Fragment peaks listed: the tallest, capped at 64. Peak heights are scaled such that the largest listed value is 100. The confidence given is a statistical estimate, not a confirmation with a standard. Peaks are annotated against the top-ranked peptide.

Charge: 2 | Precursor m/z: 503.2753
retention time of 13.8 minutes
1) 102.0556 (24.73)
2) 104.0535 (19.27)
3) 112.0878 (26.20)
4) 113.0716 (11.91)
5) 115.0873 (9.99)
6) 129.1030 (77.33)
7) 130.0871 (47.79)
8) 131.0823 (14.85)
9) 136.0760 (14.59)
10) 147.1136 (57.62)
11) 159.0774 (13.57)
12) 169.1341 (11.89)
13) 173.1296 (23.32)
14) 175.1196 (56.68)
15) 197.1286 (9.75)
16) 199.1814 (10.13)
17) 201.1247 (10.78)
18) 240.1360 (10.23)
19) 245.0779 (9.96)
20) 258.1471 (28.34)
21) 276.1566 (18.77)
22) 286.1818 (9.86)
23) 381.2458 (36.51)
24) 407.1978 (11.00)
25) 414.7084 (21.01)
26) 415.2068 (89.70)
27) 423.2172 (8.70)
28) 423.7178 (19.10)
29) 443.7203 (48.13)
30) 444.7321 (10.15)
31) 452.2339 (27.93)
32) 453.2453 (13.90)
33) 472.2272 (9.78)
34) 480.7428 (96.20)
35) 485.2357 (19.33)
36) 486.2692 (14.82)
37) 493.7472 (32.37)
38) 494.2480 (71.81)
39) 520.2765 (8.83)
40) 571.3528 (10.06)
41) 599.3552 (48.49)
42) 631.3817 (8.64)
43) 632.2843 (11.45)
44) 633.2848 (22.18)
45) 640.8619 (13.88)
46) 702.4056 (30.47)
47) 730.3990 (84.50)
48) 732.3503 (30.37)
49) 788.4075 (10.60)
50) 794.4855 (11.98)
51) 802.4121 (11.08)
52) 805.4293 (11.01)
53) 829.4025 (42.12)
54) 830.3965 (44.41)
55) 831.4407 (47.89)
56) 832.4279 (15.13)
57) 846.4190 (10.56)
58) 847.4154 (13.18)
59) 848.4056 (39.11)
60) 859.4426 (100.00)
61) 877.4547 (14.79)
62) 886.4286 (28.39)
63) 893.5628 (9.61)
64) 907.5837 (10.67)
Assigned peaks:
b7: 859.4426
b6: 730.3990
y1-H2O: 129.1030
y1: 147.1136
b5: 599.3552
a7: 831.4407
y1-NH3: 130.0871
a6: 702.4056
y2-H2O: 258.1471
R-NH3 immonium: 112.0878
E immonium: 102.0556
a2: 173.1296
M immonium: 104.0535
y2: 276.1566
b4: 486.2692
y6: 805.4293
y3: 407.1978
b2: 201.1247
y6-NH3: 788.4075
Putative peptide: SIRELMEK, 0.99
PTMs: none
Chemical formula: C42H76N12O14S
Mass error: +3.6 ppm
Share of listed intensity explained: 40%
Cleavages seen: 5 of 7
Species: Acididesulfobacillus acetoxydans
Precursor neutral mass: 1004.536 Da
Order not shown by the fragments: S1-I2, R3-E4

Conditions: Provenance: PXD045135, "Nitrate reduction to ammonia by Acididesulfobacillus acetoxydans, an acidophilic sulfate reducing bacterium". The sample was taken from Acididesulfobacillus acetoxydans. Sample details: strain: DSM 29876; material: cells; medium: anoxic basal medium with glycerol and yeast extract; time: mid-exponential phase; treatment: nitrate as electron acceptor (20 mM nitrate). The sample was digested using trypsin. Recorded with HCD fragmentation (instrument: Orbitrap Exploris 480).